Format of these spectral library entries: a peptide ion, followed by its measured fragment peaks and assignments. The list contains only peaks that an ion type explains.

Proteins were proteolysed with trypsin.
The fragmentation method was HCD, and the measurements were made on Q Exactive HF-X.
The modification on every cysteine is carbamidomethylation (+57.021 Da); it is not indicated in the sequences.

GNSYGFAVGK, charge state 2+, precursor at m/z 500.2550
mz=120.08 int=27 <immonium F>, mz=129.10 int=81 <y1-H2O>, mz=130.09 int=51 <y1-NH3>, mz=136.08 int=29 <immonium Y>, mz=147.12 int=100 <y1>
mz=155.05 int=25 <b2-NH3>, mz=172.07 int=40 <b2>, mz=186.13 int=15 <y2-H2O>, mz=204.14 int=71 <y2>, mz=241.10 int=17 <b3-H2O>
mz=303.21 int=16 <y3>, mz=374.24 int=17 <y4>, mz=578.34 int=72 <y6>, mz=741.41 int=19 <y7>, mz=828.44 int=21 <y8>
Certainty: high, 99%

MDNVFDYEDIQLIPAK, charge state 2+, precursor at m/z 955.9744
mz=104.05 int=7 <immonium M>, mz=120.08 int=5 <immonium F>, mz=129.10 int=7 <y1-H2O>, mz=130.09 int=5 <y1-NH3>, mz=136.08 int=8 <immonium Y>
mz=147.11 int=15 <y1>, mz=218.15 int=7 <y2>, mz=247.08 int=11 <b2>, mz=315.21 int=100 <y3>, mz=329.15 int=6 <internal DNV>
mz=361.12 int=49 <b3>, mz=428.29 int=13 <y4>, mz=432.20 int=24 <a4>, mz=460.19 int=18 <b4>, mz=897.56 int=5 <y8>
mz=1026.60 int=9 <y9>, mz=1189.67 int=9 <y10>, mz=1304.69 int=14 <y11>, mz=1451.76 int=22 <y12>
Certainty: high, 99%

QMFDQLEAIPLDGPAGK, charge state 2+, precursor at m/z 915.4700
mz=101.07 int=8 <a1>, mz=120.08 int=21 <immonium F>, mz=129.10 int=8 <y1-H2O>, mz=226.12 int=10 <internal GPA>, mz=232.11 int=10 <a2>
mz=260.11 int=13 <b2>, mz=407.18 int=9 <b3>, mz=429.25 int=33 <y5>, mz=505.18 int=12 <b4-NH3>, mz=522.21 int=9 <b4>
mz=544.28 int=10 <y6>, mz=633.24 int=11 <b5-NH3>, mz=746.33 int=13 <b6-NH3>, mz=754.42 int=100 <y8>, mz=867.51 int=15 <y9>
mz=906.46 int=16 <prec-H2O^2>, mz=938.54 int=19 <y10>, mz=1058.51 int=7 <b9-H2O>, mz=1067.59 int=23 <y11>, mz=1180.68 int=13 <y12>
Certainty: high, 99%